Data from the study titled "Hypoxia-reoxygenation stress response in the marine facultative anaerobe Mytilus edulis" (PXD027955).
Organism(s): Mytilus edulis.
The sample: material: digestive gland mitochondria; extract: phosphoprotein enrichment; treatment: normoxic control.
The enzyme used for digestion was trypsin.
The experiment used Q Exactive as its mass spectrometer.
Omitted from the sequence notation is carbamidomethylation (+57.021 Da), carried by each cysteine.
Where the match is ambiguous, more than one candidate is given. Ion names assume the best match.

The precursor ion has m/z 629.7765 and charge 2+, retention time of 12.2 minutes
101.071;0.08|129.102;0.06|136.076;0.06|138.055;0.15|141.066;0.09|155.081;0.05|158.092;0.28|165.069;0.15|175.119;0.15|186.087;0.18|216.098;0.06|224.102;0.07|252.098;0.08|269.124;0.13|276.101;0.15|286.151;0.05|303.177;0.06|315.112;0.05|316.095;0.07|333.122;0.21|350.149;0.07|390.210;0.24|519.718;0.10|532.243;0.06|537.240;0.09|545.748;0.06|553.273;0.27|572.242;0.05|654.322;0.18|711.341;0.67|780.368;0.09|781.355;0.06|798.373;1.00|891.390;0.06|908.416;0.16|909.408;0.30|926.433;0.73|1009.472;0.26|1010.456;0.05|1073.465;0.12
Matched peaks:
mz,ion
798.373,y7
926.433,y8
711.341,y6
909.408,y8-17
158.092,a2
553.273,y4
1009.472,y9-64
390.210,y3
333.122,b3
186.087,b2
654.322,y5
908.416,y8-18
276.101,internal M[+15.9949]Q
175.119,y1
269.124,b3-64
1073.465,y9
780.368,y7-18
537.240,y9^2
101.071,imm(Q)
316.095,b3-17
136.076,imm(Y)
303.177,y2
216.098,internal QS
286.151,y2-17
315.112,b3-18
Matches:
* NAM[+15.9949]QSGTYSQR (near certain, 99%)
PTMs: oxidation on M3 | Molecular formula: C49H79N17O20S | Calculated monoisotopic mass: 1257.5408 Da | Share of listed intensity explained: 83% | Cleavages seen: 9 of 10 | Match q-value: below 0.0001 | Stretches of unproven order: N1-A2